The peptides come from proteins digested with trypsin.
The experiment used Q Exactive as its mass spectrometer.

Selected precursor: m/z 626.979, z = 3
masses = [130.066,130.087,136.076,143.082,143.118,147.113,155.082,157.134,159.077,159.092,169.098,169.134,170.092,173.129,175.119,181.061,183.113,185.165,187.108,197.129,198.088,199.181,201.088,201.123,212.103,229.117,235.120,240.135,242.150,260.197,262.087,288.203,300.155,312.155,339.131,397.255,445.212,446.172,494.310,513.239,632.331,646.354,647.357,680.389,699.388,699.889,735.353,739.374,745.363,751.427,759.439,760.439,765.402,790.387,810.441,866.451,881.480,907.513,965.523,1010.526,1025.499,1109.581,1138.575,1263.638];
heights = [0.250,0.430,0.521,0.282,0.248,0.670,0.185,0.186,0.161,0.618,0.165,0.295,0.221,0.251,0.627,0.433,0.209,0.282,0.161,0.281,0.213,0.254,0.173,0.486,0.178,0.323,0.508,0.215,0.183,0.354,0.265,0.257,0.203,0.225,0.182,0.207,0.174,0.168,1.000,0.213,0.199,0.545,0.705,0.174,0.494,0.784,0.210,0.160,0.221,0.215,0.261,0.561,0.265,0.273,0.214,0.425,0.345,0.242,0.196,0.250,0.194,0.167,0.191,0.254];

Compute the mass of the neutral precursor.
1877.915 Da, the result of (m/z minus 1.00728) times 3.

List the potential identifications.
NGPSIM(ox)PGGSVDAWPHIK, 0.99

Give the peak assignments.
| m/z | ion |
|---|---|
| 130.087 | y1-NH3 |
| 147.113 | y1 |
| 159.092 | Imm-W |
| 212.103 | internal-PGG |
| 260.197 | y2 |
| 339.131 | b4-NH3 |
| 397.255 | y3 |
| 445.212 | internal-PSIM(ox) |
| 494.310 | y4 |
| 632.331 | y12²⁺ |
| 680.389 | y5 |
| 751.427 | y6 |
| 866.451 | y7 |
| 965.523 | y8 |
| 1109.581 | y10 |
| 1263.638 | y12 |